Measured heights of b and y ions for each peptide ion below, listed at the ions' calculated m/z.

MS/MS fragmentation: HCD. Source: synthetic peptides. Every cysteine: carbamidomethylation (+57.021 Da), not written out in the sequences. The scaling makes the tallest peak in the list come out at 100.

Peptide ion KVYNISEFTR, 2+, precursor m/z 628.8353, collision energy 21
x:175.1190 | I:5 | annotation:y1
x:228.1707 | I:20 | annotation:b2
x:276.1666 | I:3 | annotation:y2
x:391.2340 | I:9 | annotation:b3
x:423.2350 | I:9 | annotation:y3
x:552.2776 | I:3 | annotation:y4
x:564.7878 | I:3 | annotation:y9++
x:618.3610 | I:22 | annotation:b5
x:639.3097 | I:49 | annotation:y5
x:705.3930 | I:2 | annotation:b6
x:752.3937 | I:17 | annotation:y6
x:834.4356 | I:8 | annotation:b7
x:866.4366 | I:23 | annotation:y7
x:981.5040 | I:3 | annotation:b8
x:1029.5000 | I:100 | annotation:y8
x:1082.5516 | I:3 | annotation:b9
x:1128.5684 | I:56 | annotation:y9

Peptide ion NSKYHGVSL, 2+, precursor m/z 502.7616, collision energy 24
x:132.1019 | I:23 | annotation:y1
x:202.0822 | I:16 | annotation:b2
x:219.1339 | I:100 | annotation:y2
x:318.2024 | I:4 | annotation:y3
x:330.1772 | I:4 | annotation:b3
x:344.1641 | I:23 | annotation:b6++
x:375.2238 | I:10 | annotation:y4
x:393.6983 | I:82 | annotation:b7++
x:402.2242 | I:9 | annotation:y7++
x:437.2143 | I:83 | annotation:b8++
x:445.7402 | I:35 | annotation:y8++
x:512.2827 | I:12 | annotation:y5
x:630.2994 | I:30 | annotation:b5
x:675.3461 | I:22 | annotation:y6
x:687.3209 | I:16 | annotation:b6
x:786.3893 | I:77 | annotation:b7
x:803.4410 | I:39 | annotation:y7
x:873.4213 | I:6 | annotation:b8
x:890.4730 | I:13 | annotation:y8

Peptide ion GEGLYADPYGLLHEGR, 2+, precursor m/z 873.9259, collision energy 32
x:175.1190 | I:5 | annotation:y1
x:187.0713 | I:7 | annotation:b2
x:232.1404 | I:6 | annotation:y2
x:244.0928 | I:28 | annotation:b3
x:357.1768 | I:8 | annotation:b4
x:361.1830 | I:6 | annotation:y3
x:498.2419 | I:14 | annotation:y4
x:520.2402 | I:5 | annotation:b5
x:521.2775 | I:15 | annotation:y9++
x:578.7909 | I:4 | annotation:y10++
x:611.3260 | I:10 | annotation:y5
x:695.8411 | I:3 | annotation:y12++
x:706.3043 | I:4 | annotation:b7
x:724.4100 | I:2 | annotation:y6
x:780.8939 | I:3 | annotation:y14++
x:781.4315 | I:12 | annotation:y7
x:944.4948 | I:5 | annotation:y8
x:966.4203 | I:3 | annotation:b9
x:1041.5476 | I:100 | annotation:y9
x:1136.5259 | I:2 | annotation:b11
x:1156.5746 | I:22 | annotation:y10
x:1227.6117 | I:22 | annotation:y11
x:1390.6750 | I:15 | annotation:y12

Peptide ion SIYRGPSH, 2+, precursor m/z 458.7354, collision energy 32
x:156.0768 | I:100 | annotation:y1
x:201.1234 | I:15 | annotation:b2
x:358.6774 | I:20 | annotation:y6++
x:397.1830 | I:15 | annotation:y4
x:415.2194 | I:11 | annotation:y7++
x:520.2878 | I:18 | annotation:b4
x:553.2841 | I:10 | annotation:y5
x:577.3093 | I:12 | annotation:b5
x:674.3621 | I:9 | annotation:b6
x:716.3475 | I:99 | annotation:y6
x:761.3940 | I:56 | annotation:b7

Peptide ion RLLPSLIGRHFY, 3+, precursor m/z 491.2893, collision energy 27
x:182.0812 | I:10 | annotation:y1
x:240.6683 | I:2 | annotation:b4++
x:270.1924 | I:3 | annotation:b2
x:284.1843 | I:2 | annotation:b5++
x:329.1496 | I:16 | annotation:y2
x:340.1692 | I:3 | annotation:y5++
x:383.2765 | I:19 | annotation:b3
x:396.7112 | I:18 | annotation:y6++
x:453.2532 | I:6 | annotation:y7++
x:466.2085 | I:2 | annotation:y3
x:503.8297 | I:19 | annotation:b9++
x:545.2957 | I:4 | annotation:y9++
x:567.3613 | I:44 | annotation:b5
x:572.3591 | I:100 | annotation:b10++
x:601.8376 | I:1 | annotation:y10++
x:622.3096 | I:2 | annotation:y4
x:645.8933 | I:17 | annotation:b11++
x:679.3311 | I:67 | annotation:y5
x:680.4454 | I:52 | annotation:b6
x:792.4152 | I:36 | annotation:y6
x:905.4992 | I:5 | annotation:y7
x:992.5312 | I:4 | annotation:y8
x:1006.6520 | I:1 | annotation:b9
x:1089.5840 | I:1 | annotation:y9

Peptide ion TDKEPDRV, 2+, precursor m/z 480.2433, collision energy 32
x:217.0819 | I:9 | annotation:b2
x:274.1874 | I:13 | annotation:y2
x:345.1768 | I:5 | annotation:b3
x:372.2060 | I:21 | annotation:y6++
x:389.2143 | I:3 | annotation:y3
x:421.7038 | I:4 | annotation:b7++
x:429.7194 | I:7 | annotation:y7++
x:474.2195 | I:16 | annotation:b4
x:486.2671 | I:100 | annotation:y4
x:615.3097 | I:44 | annotation:y5
x:743.4046 | I:22 | annotation:y6
x:858.4316 | I:4 | annotation:y7

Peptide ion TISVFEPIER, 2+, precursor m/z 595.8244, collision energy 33
x:175.1190 | I:8 | annotation:y1
x:215.1390 | I:18 | annotation:b2
x:302.1711 | I:9 | annotation:b3
x:304.1616 | I:1 | annotation:y2
x:514.2984 | I:27 | annotation:y4
x:643.3409 | I:13 | annotation:y5
x:790.4094 | I:45 | annotation:y6
x:889.4778 | I:14 | annotation:y7
x:976.5098 | I:100 | annotation:y8

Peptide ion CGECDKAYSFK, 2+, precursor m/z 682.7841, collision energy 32
x:147.1128 | I:100 | annotation:y1
x:218.0594 | I:36 | annotation:b2
x:294.1812 | I:38 | annotation:y2
x:347.1020 | I:53 | annotation:b3
x:381.2133 | I:51 | annotation:y3
x:507.1326 | I:10 | annotation:b4
x:509.7368 | I:17 | annotation:y8++
x:544.2766 | I:43 | annotation:y4
x:574.2581 | I:22 | annotation:y9++
x:602.7688 | I:32 | annotation:y10++
x:615.3137 | I:25 | annotation:y5
x:622.1595 | I:27 | annotation:b5
x:743.4086 | I:23 | annotation:y6
x:750.2545 | I:7 | annotation:b6
x:821.2916 | I:15 | annotation:b7
x:858.4356 | I:28 | annotation:y7
x:984.3550 | I:19 | annotation:b8
x:1018.4662 | I:40 | annotation:y8
x:1071.3870 | I:20 | annotation:b9
x:1147.5088 | I:14 | annotation:y9
x:1204.5303 | I:13 | annotation:y10
x:1218.4554 | I:11 | annotation:b10

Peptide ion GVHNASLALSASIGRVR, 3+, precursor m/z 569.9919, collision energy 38
x:175.1190 | I:39 | annotation:y1
x:274.1874 | I:3 | annotation:y2
x:294.1561 | I:26 | annotation:b3
x:379.7352 | I:3 | annotation:y7++
x:408.1990 | I:4 | annotation:b4
x:423.2512 | I:3 | annotation:y8++
x:479.2361 | I:3 | annotation:b5
x:479.7932 | I:8 | annotation:y9++
x:487.3099 | I:4 | annotation:y4
x:515.3118 | I:17 | annotation:y10++
x:571.8538 | I:8 | annotation:y11++
x:615.3699 | I:34 | annotation:y12++
x:650.8884 | I:55 | annotation:y13++
x:687.4260 | I:9 | annotation:y6
x:707.9099 | I:100 | annotation:y14++
x:758.4631 | I:4 | annotation:y7
x:776.4393 | I:16 | annotation:y15++
x:845.4952 | I:18 | annotation:y8
x:958.5792 | I:7 | annotation:y9
x:1029.6163 | I:10 | annotation:y10

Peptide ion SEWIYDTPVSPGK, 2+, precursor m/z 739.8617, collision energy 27
x:147.1128 | I:2 | annotation:y1
x:204.1343 | I:3 | annotation:y2
x:217.0819 | I:19 | annotation:b2
x:301.1870 | I:45 | annotation:y3
x:388.2191 | I:23 | annotation:y4
x:403.1612 | I:82 | annotation:b3
x:516.2453 | I:20 | annotation:b4
x:584.3402 | I:27 | annotation:y6
x:631.8244 | I:8 | annotation:y11++
x:679.3086 | I:5 | annotation:b5
x:685.3879 | I:21 | annotation:y7
x:794.3356 | I:1 | annotation:b6
x:800.4149 | I:32 | annotation:y8
x:895.3832 | I:4 | annotation:b7
x:963.4782 | I:100 | annotation:y9
x:1076.5623 | I:31 | annotation:y10
x:1178.5364 | I:2 | annotation:b10
x:1262.6416 | I:8 | annotation:y11

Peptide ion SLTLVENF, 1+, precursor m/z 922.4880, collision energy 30
x:166.0863 | I:23 | annotation:y1
x:201.1234 | I:23 | annotation:b2
x:280.1292 | I:28 | annotation:y2
x:302.1711 | I:100 | annotation:b3
x:415.2551 | I:62 | annotation:b4
x:508.2402 | I:14 | annotation:y4
x:514.3235 | I:31 | annotation:b5

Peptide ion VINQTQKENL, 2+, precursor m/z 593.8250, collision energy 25
x:132.1019 | I:7 | annotation:y1
x:213.1598 | I:56 | annotation:b2
x:246.1448 | I:23 | annotation:y2
x:327.2027 | I:16 | annotation:b3
x:375.1874 | I:4 | annotation:y3
x:430.7273 | I:2 | annotation:y7++
x:455.2613 | I:11 | annotation:b4
x:471.2562 | I:8 | annotation:b8++
x:487.7487 | I:36 | annotation:y8++
x:503.2824 | I:17 | annotation:y4
x:528.2776 | I:35 | annotation:b9++
x:544.2908 | I:9 | annotation:y9++
x:556.3090 | I:10 | annotation:b5
x:631.3409 | I:18 | annotation:y5
x:684.3675 | I:9 | annotation:b6
x:732.3887 | I:43 | annotation:y6
x:812.4625 | I:6 | annotation:b7
x:860.4472 | I:17 | annotation:y7
x:941.5051 | I:31 | annotation:b8
x:974.4902 | I:100 | annotation:y8
x:1055.5480 | I:8 | annotation:b9
x:1087.5742 | I:3 | annotation:y9

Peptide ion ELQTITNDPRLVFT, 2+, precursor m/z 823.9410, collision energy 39
x:120.0655 | I:2 | annotation:y1
x:243.1339 | I:6 | annotation:b2
x:267.1339 | I:5 | annotation:y2
x:371.1925 | I:7 | annotation:b3
x:472.2402 | I:3 | annotation:b4
x:732.4403 | I:100 | annotation:y6
x:961.5101 | I:1 | annotation:y8
x:1062.5579 | I:5 | annotation:y9
x:1175.6418 | I:3 | annotation:y10
x:1276.6896 | I:3 | annotation:y11

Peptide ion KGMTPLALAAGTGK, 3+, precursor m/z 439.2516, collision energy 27
x:147.1128 | I:12 | annotation:y1
x:186.1237 | I:3 | annotation:b2
x:204.1343 | I:12 | annotation:y2
x:252.6425 | I:3 | annotation:y6++
x:258.1360 | I:11 | annotation:b5++
x:305.1819 | I:8 | annotation:y3
x:309.1845 | I:8 | annotation:y7++
x:314.6780 | I:3 | annotation:b6++
x:317.1642 | I:2 | annotation:b3
x:350.1965 | I:9 | annotation:b7++
x:362.2034 | I:32 | annotation:y4
x:406.7386 | I:3 | annotation:b8++
x:418.2119 | I:24 | annotation:b4
x:433.2405 | I:67 | annotation:y5
x:442.2571 | I:3 | annotation:b9++
x:449.7715 | I:1 | annotation:y10++
x:504.2776 | I:100 | annotation:y6
x:506.2864 | I:2 | annotation:b11++
x:515.2646 | I:18 | annotation:b5
x:585.3210 | I:2 | annotation:b13++
x:617.3617 | I:36 | annotation:y7
x:628.3487 | I:46 | annotation:b6
x:688.3988 | I:34 | annotation:y8
x:699.3858 | I:90 | annotation:b7
x:801.4828 | I:3 | annotation:y9
x:812.4698 | I:25 | annotation:b8
x:883.5070 | I:6 | annotation:b9